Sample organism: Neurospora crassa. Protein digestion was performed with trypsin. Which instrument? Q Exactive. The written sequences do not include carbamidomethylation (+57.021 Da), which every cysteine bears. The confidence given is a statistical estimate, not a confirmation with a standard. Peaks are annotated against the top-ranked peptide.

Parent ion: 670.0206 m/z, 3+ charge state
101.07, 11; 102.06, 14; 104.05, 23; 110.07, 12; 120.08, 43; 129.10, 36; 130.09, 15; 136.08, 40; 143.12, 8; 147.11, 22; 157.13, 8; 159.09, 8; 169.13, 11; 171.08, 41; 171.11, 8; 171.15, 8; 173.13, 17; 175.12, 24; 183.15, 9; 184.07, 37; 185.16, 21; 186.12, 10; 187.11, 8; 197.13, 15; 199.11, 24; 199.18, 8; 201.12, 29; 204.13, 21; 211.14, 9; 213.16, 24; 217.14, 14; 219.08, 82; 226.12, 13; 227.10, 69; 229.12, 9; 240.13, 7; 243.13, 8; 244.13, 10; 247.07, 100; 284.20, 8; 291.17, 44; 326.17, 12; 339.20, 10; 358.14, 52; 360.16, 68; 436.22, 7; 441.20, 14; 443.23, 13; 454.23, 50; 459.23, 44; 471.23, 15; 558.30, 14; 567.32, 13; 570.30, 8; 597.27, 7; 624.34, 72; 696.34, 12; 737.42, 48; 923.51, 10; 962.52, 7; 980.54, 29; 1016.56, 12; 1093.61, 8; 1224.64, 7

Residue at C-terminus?
It is lysine (K).

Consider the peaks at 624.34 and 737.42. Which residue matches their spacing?
The residue mass of leucine or isoleucine (L/I) is 113.08, which matches the gap of 113.08.

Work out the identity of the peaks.
147.11 [y1 +K] | 204.13 [y2 +G] | 291.17 [y3 +S] | 454.23 [y4 +Y] | 567.32 [y5 +I] | 624.34 [y6 +G] | 737.42 [y7 +I] | 980.54 [y10 +GSV] | 247.07 [b2 +DM] | 360.16 [b3 +I] | 459.23 [b4 +V] | 558.30 [b5 +V] | 129.10 [y1-18] | 130.09 [y1-17] | 186.12 [y2-18] | 187.11 [y2-17] | 436.22 [y4-18] | 219.08 [a2] | 143.12 [int. IG-28] | 169.13 [int. VP-28] | 171.11 [int. IG] | 185.16 [int. IV-28] | 197.13 [int. VP] | 199.11 [int. PE-28] | 213.16 [int. IV] | 226.12 [int. GSV-18] | 227.10 [int. PE] | 244.13 [int. GSV] | 284.20 [int. IGI] | 326.17 [int. VPE] | 358.14 [int. PEM] | 471.23 [int. PEMI] | 102.06 [imm E] | 104.05 [imm M] | 136.08 [imm Y]

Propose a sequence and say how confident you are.
DMIVVPEMIGSVIGIYSGK
Confidence: very strong

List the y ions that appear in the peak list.
y1, y2, y3, y4, y5, y6, y7 and y10.

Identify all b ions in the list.
b2, b3, b4 and b5.

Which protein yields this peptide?
Ribosomal protein S12 (NCU00971, Q7SGF1), residues 89 to 107.

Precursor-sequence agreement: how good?
Error in ppm: -1.0 (calculated m/z 670.0213).